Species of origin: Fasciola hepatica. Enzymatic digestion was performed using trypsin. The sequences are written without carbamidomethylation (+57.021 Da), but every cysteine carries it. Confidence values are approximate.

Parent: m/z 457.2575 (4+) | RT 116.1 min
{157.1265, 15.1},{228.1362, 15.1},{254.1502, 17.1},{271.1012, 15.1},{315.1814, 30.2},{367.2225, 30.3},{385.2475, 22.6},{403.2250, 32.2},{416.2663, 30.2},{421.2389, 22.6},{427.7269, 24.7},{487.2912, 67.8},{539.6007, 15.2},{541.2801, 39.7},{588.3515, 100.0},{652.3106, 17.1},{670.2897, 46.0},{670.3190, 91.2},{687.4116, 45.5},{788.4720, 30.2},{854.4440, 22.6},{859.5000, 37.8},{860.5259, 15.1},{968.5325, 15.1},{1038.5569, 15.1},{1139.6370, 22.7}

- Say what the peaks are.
  y3 416.2663; y4 487.2912; y5 588.3515; y6 687.4116; y7 788.4720; y8 859.5000; b3 315.1814; b5 541.2801; b6 670.3190; b8 854.4440; b8 2+ 427.7269; b10 1038.5569; b11 1139.6370; b6-H2O 652.3106; internal LATV 385.2475

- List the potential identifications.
  RASPEEIALATVTALQR
Confidence: near certain, 99%

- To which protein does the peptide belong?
  Fructose-bisphosphate aldolase (D915_010447, A0A4E0RVU3), residues 243 to 259.

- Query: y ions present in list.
  y3, y4, y5, y6, y7 and y8.

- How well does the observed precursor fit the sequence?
  The calculated value is m/z 457.2587, and the resulting error is -2.7 ppm.

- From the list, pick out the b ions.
  b3, b5, b6, b8, b10 and b11.